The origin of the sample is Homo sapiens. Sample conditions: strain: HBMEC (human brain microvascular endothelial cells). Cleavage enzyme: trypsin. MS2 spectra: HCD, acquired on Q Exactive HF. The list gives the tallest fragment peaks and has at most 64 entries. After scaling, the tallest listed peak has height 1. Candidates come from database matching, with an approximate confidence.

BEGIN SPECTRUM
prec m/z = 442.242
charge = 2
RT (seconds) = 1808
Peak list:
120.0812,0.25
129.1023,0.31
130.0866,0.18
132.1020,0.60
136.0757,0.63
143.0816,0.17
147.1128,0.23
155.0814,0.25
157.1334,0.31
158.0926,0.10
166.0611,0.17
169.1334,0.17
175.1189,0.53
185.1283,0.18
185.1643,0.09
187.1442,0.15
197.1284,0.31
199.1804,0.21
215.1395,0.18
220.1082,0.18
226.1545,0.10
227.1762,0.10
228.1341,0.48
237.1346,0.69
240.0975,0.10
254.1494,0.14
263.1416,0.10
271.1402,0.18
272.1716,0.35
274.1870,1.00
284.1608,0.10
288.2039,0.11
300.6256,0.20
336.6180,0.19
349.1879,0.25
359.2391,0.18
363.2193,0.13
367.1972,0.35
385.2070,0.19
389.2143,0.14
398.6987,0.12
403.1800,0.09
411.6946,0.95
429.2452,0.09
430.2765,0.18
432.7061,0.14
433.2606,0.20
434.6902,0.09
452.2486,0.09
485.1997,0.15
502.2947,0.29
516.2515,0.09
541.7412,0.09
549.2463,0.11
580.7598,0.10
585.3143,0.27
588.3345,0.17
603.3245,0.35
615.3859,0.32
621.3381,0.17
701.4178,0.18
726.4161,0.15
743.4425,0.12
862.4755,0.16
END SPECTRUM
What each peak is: 132.1020 = y1 +I | 263.1416 = y2 +M | 237.1346 = b2 +VH | 433.2606 = b4 +PV | 621.3381 = b6 +ST | 603.3245 = b6-H2O
Match: VHPVSTMI, 0.65; else something unlisted, 0.35
Observed mass: 882.469 Da